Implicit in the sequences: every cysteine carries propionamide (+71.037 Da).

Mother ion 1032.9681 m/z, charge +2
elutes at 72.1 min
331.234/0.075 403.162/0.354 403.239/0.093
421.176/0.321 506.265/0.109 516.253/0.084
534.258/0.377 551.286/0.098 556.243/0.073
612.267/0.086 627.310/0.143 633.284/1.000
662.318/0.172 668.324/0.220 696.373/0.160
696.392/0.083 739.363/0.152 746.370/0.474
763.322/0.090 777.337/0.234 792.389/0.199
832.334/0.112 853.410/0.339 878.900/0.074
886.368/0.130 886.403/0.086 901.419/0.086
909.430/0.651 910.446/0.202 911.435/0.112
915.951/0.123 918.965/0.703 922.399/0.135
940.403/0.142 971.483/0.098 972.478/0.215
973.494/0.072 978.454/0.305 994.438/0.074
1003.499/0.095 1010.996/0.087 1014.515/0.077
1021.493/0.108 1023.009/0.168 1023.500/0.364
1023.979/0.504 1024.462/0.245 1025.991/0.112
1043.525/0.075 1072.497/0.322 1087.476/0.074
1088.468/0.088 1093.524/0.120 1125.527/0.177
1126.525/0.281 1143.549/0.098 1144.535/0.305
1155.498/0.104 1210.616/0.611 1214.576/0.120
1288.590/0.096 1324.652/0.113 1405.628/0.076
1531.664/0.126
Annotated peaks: [(331.234, "y3 +AIK"), (792.389, "y7"), (978.454, "y9 +GE"), (1125.527, "y10 +F"), (1288.590, "y11 +Y"), (1531.664, "y13 +QD"), (534.258, "b5"), (662.318, "b6 +Q"), (777.337, "b7 +D"), (940.403, "b8 +Y"), (1087.476, "b9 +F"), (516.253, "b5-H2O"), (922.399, "b8-H2O"), (1023.979, "p-H2O^2"), (1024.462, "p-NH3^2")]
Best hit: VADTFQDYFGECSEAAIK
Match probability: 0.90
Modified residues: only the fixed ones | Chemical formula: C91H133N21O32S | Precursor mass error: +3.4 ppm | Explained intensity: 23% | Cleavages seen: 7 of 17 | Source protein: AP-3 complex subunit mu-1 (AP3M1, Q9Y2T2) | Organism: Homo sapiens | Stretches of unproven order: V1-F5, G10-E11, C12-A15, A16-K18

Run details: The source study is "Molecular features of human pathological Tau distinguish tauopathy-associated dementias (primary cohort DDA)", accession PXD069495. The sample under study is from Homo sapiens. Cortex homogenised, sarkosyl-insoluble fraction isolated by ultracentrifugation, FASP trypsin digestion with acrylamide alkylation, C18 desalting; nanoElute C18 90 min gradient on timsTOF Pro in DDA-PASEF mode. Sample details: material: cerebral cortex; clinical group: chronic traumatic encephalopathy; extract: sarkosyl-insoluble fraction. Proteins were subjected to digestion with trypsin. The data come from timsTOF Pro.